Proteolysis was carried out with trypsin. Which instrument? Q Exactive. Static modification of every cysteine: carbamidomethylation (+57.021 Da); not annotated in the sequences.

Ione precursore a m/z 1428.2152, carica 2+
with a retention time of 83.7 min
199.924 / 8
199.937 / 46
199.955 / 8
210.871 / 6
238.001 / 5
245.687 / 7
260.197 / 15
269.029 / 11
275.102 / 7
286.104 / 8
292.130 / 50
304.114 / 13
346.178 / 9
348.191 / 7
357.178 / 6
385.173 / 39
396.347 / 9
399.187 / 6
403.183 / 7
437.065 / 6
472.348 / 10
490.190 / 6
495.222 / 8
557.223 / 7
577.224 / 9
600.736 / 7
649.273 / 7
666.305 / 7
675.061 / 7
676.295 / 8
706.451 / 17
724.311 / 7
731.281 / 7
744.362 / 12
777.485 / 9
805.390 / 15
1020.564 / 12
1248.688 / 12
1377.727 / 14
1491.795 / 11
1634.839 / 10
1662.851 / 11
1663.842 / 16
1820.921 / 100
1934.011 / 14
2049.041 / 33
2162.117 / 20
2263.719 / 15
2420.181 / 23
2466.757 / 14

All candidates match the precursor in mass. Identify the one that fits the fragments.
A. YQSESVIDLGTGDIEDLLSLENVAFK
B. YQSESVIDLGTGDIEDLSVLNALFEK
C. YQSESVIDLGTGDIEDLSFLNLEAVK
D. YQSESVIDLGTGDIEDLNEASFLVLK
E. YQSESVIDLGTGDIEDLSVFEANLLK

Answer: D, YQSESVIDLGTGDIEDLNEASFLVLK. The number of matched b and y ions is 9 for A, 9 for B, 9 for C, 13 for D and 10 for E.

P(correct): 99%
Fragment ions:
y2 260.197
y4 472.348
y6 706.451
y7 777.485
y9 1020.564
y11 1248.688
y12 1377.727
y15 1662.851
y17 1820.921
y18 1934.011
y19 2049.041
y20 2162.117
b2 292.130
b2-NH3 275.102
b4-H2O 490.190
b5-H2O 577.224
b6-H2O 676.295
SES-H2O internal 286.104
SES internal 304.114
SFL internal 348.191
LNE internal 357.178
SESV internal 403.183
y15+i 1663.842